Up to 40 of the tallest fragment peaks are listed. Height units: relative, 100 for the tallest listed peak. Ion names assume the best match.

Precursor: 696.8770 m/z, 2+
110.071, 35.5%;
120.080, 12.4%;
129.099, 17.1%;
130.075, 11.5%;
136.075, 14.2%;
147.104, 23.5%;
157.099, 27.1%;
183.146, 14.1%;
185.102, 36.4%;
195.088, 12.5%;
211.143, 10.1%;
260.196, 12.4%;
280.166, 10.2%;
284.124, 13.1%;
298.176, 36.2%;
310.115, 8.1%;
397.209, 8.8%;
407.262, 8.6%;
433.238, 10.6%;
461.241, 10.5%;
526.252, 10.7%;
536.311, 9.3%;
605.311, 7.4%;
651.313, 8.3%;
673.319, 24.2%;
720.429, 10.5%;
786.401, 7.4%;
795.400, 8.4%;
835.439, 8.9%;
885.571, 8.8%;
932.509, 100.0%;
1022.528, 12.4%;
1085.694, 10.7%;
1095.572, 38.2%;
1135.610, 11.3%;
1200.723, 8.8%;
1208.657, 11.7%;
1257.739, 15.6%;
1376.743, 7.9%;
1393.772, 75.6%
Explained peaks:
  120.080 Imm-F
  136.075 Imm-Y
  157.099 a2
  211.143 internal PI
  260.196 y2
  280.166 b3-H2O
  284.124 internal PDA
  298.176 b3
  397.209 internal PDAI
  407.262 y3
  461.241 b4
  526.252 internal PDAIE
  536.311 y4
  673.319 b6
  720.429 y6
  932.509 y8
  1095.572 y9
  1208.657 y10
Suggested sequence: SPIYPDAIEFIK
Confidence: high, 99%
Mods: none
Chemical formula: C67H101N13O19
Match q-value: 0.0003

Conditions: Proteolysis: trypsin.